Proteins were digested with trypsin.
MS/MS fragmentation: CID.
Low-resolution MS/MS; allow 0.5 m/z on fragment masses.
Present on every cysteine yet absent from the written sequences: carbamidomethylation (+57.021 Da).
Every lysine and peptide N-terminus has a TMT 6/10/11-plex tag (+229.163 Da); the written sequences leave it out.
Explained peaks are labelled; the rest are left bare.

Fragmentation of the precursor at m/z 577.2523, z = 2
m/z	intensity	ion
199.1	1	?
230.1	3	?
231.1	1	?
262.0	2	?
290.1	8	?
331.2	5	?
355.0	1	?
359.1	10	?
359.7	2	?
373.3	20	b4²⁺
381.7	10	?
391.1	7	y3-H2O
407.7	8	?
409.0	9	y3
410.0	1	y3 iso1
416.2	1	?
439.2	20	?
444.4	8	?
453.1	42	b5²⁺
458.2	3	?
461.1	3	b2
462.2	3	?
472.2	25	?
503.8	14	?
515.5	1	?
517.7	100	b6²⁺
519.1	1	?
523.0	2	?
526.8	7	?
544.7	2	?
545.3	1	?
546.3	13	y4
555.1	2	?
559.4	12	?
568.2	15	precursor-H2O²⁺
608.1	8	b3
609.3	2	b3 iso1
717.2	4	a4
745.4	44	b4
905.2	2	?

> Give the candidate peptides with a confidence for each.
{"ACFHCET": "high"}

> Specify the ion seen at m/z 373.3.
m/z 373.3: b4²⁺, the first 4 residues (ACFH), charge 2+.